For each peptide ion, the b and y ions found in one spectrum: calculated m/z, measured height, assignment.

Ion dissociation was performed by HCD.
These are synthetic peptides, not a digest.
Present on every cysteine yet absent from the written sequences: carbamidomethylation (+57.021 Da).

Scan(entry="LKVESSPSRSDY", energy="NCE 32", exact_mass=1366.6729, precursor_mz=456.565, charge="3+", peak_list=[(182.081, 17, "y1"), (242.186, 9, "b2"), (297.108, 1, "y2"), (341.255, 5, "b3"), (362.667, 45, "y6++"), (406.183, 1, "y7++"), (470.297, 3, "b4"), (540.241, 7, "y4"), (557.329, 5, "b5"), (593.807, 2, "b11++"), (627.273, 61, "y5"), (627.802, 2, "y11++"), (644.361, 6, "b6"), (724.326, 100, "y6"), (811.358, 4, "y7"), (898.390, 4, "y8"), (1027.433, 2, "y9")])

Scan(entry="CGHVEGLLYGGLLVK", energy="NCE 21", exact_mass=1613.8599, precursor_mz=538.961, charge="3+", peak_list=[(147.113, 6, "y1"), (246.181, 2, "y2"), (359.265, 1, "y3"), (375.231, 53, "y7++"), (377.171, 17, "b7++"), (431.773, 19, "y8++"), (433.713, 30, "b8++"), (515.245, 13, "b9++"), (529.371, 12, "y5"), (543.755, 4, "b10++"), (572.266, 1, "b11++"), (583.229, 3, "b5"), (586.392, 87, "y6"), (628.808, 4, "b12++"), (640.251, 8, "b6"), (685.350, 3, "b13++"), (734.884, 3, "b14++"), (749.456, 100, "y7"), (753.335, 95, "b7"), (862.540, 16, "y8"), (866.419, 66, "b8")])

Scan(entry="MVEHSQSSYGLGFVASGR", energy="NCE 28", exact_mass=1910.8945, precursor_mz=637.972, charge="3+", peak_list=[(175.119, 2, "y1"), (231.116, 2, "b2"), (232.140, 4, "y2"), (245.143, 3, "y5++"), (318.677, 3, "y6++"), (319.172, 14, "y3"), (390.210, 57, "y4"), (403.730, 2, "y8++"), (443.690, 3, "b8++"), (489.278, 56, "y5"), (497.218, 2, "b4"), (553.732, 9, "b10++"), (584.250, 1, "b5"), (610.274, 4, "b11++"), (636.346, 29, "y6"), (638.785, 9, "b12++"), (693.368, 100, "y7"), (712.308, 9, "b6"), (799.340, 5, "b7"), (806.452, 9, "y8"), (863.473, 23, "y9"), (886.372, 8, "b8"), (1026.537, 4, "y10"), (1049.436, 5, "b9"), (1106.457, 40, "b10"), (1219.541, 6, "b11"), (1276.563, 13, "b12"), (1423.631, 3, "b13")])

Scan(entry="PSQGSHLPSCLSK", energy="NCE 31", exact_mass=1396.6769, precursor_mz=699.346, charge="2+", peak_list=[(147.113, 10, "y1"), (185.092, 7, "b2"), (234.145, 23, "y2"), (313.151, 5, "b3"), (347.229, 8, "y3"), (370.172, 2, "b4"), (457.204, 2, "b5"), (471.247, 2, "y8++"), (507.260, 6, "y4"), (526.235, 7, "b10++"), (582.777, 2, "b11++"), (594.263, 24, "b6"), (607.303, 7, "y11++"), (626.293, 5, "b12++"), (650.819, 38, "y12++"), (691.344, 100, "y6"), (707.347, 47, "b7"), (804.428, 25, "y7"), (941.487, 15, "y8"), (1028.519, 7, "y9"), (1051.463, 8, "b10"), (1085.541, 19, "y10"), (1164.547, 9, "b11"), (1213.599, 2, "y11"), (1251.579, 4, "b12"), (1300.631, 2, "y12")])

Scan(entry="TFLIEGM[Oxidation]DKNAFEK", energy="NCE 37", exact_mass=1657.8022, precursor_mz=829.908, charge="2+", peak_list=[(147.113, 10, "y1"), (249.123, 100, "b2"), (276.155, 7, "y2"), (362.207, 35, "b3"), (423.224, 6, "y3"), (494.261, 6, "y4"), (528.245, 3, "y9++"), (608.304, 13, "y5"), (649.308, 3, "y11++"), (736.399, 12, "y6"), (851.426, 4, "y7"), (1055.483, 7, "y9"), (1184.525, 7, "y10"), (1297.609, 3, "y11")])

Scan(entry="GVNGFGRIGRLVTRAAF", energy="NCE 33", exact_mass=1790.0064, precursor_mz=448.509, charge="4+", peak_list=[(157.097, 5, "b2"), (166.086, 13, "y1"), (237.123, 1, "y2"), (429.733, 3, "b9++"), (439.602, 3, "y12+++"), (443.258, 3, "b13+++"), (488.625, 3, "y13+++"), (507.632, 18, "y14+++"), (545.646, 100, "y15+++"), (552.338, 2, "y10++"), (565.309, 2, "y5"), (664.378, 2, "y6"), (777.462, 2, "y7")])

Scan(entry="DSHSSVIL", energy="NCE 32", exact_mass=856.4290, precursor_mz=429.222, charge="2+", peak_list=[(132.102, 100, "y1"), (245.186, 14, "y2"), (340.125, 30, "b3"), (427.157, 38, "b4"), (514.189, 59, "b5"), (613.258, 59, "b6"), (726.342, 12, "b7")])

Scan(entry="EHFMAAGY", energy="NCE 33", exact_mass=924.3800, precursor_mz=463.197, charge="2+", peak_list=[(182.081, 100, "y1"), (239.103, 53, "y2"), (267.109, 38, "b2"), (310.140, 2, "y3"), (414.177, 51, "b3"), (545.218, 15, "b4"), (616.255, 24, "b5"), (659.286, 4, "y6"), (687.292, 8, "b6"), (744.313, 8, "b7")])

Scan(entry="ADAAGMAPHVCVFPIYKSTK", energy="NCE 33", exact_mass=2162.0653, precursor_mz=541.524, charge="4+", peak_list=[(147.113, 6, "y1"), (187.071, 74, "b2"), (248.160, 5, "y2"), (258.108, 46, "b3"), (329.146, 2, "b4"), (335.193, 19, "y3"), (418.747, 35, "y7++"), (463.287, 13, "y4"), (492.282, 5, "y8++"), (493.599, 2, "y12+++"), (541.816, 9, "y9++"), (549.629, 2, "y14+++"), (612.316, 3, "y16+++"), (621.831, 1, "y10++"), (626.351, 32, "y5"), (739.435, 16, "y6"), (739.895, 13, "y12++"), (788.421, 30, "y13++"), (823.940, 13, "y14++"), (836.488, 100, "y7"), (889.460, 5, "y15++"), (917.971, 22, "y16++"), (953.489, 8, "y17++"), (983.556, 15, "y8"), (1082.625, 2, "y9"), (1242.655, 9, "y10"), (1341.724, 7, "y11")])

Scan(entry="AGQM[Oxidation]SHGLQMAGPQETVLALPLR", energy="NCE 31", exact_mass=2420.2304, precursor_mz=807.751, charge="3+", peak_list=[(175.119, 20, "y1"), (257.124, 5, "b3"), (385.256, 44, "y3"), (399.682, 5, "b8++"), (463.711, 13, "b9++"), (498.340, 33, "y4"), (529.231, 8, "b10++"), (569.377, 52, "y5"), (618.869, 12, "y11++"), (628.251, 6, "b6"), (682.461, 100, "y6"), (685.272, 5, "b7"), (705.816, 7, "b14++"), (770.338, 12, "b15++"), (781.529, 41, "y7"), (798.356, 21, "b8"), (820.861, 5, "b16++"), (882.577, 55, "y8"), (926.415, 24, "b9"), (1011.620, 42, "y9"), (1057.455, 22, "b10"), (1128.492, 42, "b11"), (1139.678, 11, "y10"), (1185.514, 48, "b12"), (1236.731, 19, "y11"), (1293.753, 20, "y12"), (1364.790, 5, "y13")])